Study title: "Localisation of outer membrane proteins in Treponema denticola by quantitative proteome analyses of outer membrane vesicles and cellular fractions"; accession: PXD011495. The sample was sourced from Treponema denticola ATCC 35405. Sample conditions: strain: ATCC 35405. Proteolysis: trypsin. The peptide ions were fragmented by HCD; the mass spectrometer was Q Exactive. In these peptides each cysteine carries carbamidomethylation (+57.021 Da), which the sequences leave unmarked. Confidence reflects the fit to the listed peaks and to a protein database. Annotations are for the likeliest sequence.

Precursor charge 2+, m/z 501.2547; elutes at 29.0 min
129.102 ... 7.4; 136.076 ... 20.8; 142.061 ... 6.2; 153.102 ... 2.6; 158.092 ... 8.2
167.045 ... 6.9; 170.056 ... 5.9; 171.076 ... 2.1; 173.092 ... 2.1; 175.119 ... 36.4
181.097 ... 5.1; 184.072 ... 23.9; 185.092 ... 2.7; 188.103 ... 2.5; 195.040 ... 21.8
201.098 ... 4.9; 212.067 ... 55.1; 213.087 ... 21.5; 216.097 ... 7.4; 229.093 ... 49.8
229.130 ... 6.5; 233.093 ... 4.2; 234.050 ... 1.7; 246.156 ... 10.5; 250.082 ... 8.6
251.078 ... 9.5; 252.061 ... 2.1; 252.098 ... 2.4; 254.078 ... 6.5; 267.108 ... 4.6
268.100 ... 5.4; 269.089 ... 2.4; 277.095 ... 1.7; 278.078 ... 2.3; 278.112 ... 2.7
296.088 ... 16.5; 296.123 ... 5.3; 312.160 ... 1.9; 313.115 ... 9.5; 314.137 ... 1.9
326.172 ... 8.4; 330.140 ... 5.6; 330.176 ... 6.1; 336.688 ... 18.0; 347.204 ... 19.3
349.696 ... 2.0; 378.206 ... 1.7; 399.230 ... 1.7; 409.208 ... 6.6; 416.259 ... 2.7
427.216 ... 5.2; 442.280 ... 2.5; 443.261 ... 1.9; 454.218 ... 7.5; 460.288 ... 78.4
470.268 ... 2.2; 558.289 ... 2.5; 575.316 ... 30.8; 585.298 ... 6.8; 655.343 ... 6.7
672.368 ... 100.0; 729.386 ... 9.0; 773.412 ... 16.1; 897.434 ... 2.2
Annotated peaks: 175.119 [y1+]; 246.156 [y2+]; 347.204 [y3+]; 460.288 [y4+]; 575.316 [y5+]; 672.368 [y6+]; 336.688 [y6++]; 773.412 [y7+]; 229.093 [b2+]; 330.140 [b3+]; 158.092 [y1-NH3+]; 229.130 [y2-NH3+]; 330.176 [y3-NH3+]; 442.280 [y4-H2O+]; 443.261 [y4-NH3+]; 558.289 [y5-NH3+]; 655.343 [y6-NH3+]; 378.206 [y7-H2O++]; 212.067 [b2-NH3+]; 313.115 [b3-NH3+]; 201.098 [a2+]; 173.092 [TA internal]; 185.092 [PD-CO internal]; 188.103 [NT-CO internal]; 213.087 [PD internal]; 216.097 [NT internal]; 296.123 [TPD-H2O internal]; 314.137 [TPD internal]; 326.172 [PDL internal]; 427.216 [TPDL internal]
First choice: NNTPDLTAR (almost certain)
PTMs: none; Formula: C40H68N14O16; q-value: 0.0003; Order not shown by the fragments: none